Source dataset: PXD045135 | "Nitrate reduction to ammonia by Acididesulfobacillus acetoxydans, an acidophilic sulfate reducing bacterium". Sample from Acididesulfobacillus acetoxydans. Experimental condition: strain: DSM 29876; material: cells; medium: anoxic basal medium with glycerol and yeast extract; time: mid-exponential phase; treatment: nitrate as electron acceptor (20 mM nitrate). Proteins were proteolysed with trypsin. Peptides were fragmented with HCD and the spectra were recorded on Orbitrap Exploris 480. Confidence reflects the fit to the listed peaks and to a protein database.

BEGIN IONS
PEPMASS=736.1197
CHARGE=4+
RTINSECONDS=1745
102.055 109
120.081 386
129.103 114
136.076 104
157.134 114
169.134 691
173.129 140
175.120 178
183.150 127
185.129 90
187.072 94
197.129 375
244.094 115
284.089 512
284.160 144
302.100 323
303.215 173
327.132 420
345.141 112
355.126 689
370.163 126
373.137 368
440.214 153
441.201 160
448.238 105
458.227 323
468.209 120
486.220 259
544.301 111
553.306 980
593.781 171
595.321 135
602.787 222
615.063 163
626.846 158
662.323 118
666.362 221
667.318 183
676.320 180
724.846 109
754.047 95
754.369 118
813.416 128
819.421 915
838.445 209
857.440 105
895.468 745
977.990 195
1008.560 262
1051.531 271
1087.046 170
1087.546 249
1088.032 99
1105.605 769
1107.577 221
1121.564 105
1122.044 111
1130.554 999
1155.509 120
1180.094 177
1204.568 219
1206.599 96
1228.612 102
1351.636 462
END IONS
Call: EGDALPVSAFSGREDGTFPLGTAAYEKR
P(correct): 99%
Precursor mass error: +8.3 ppm
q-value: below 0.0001
Protein: Pyruvate:ferredoxin oxidoreductase (DEACI_1060, A0A8S0XVN2)
Taxon: Acididesulfobacillus acetoxydans
Marked peaks: 102.055 -> a1+, 120.081 -> F immonium, 136.076 -> Y immonium, 157.134 -> internal AL-CO, 169.134 -> internal PV-CO, 175.120 -> y1+, 185.129 -> internal AL, 187.072 -> b2+, 197.129 -> internal PV, 244.094 -> internal GDA, 284.089 -> b3-H2O+, 284.160 -> internal PVS, 302.100 -> b3+, 303.215 -> y2+, 345.141 -> a4+, 355.126 -> b4-H2O+, 373.137 -> b4+, 448.238 -> y8++, 458.227 -> a5+, 468.209 -> b5-H2O+, 486.220 -> b5+, 544.301 -> y10-H2O++, 553.306 -> y10++, 595.321 -> y4+, 626.846 -> y11++, 666.362 -> y5+, 754.047 -> y21+++, 819.421 -> y23+++, 838.445 -> y7+, 895.468 -> y8+, 977.990 -> y18++, 1008.560 -> y9+, 1051.531 -> y19++, 1087.046 -> y20++, 1087.546 -> y20++ iso1, 1105.605 -> y10+, 1121.564 -> y21-H2O++, 1122.044 -> y21-NH3++, 1130.554 -> y21++, 1180.094 -> y22++, 1228.612 -> y23++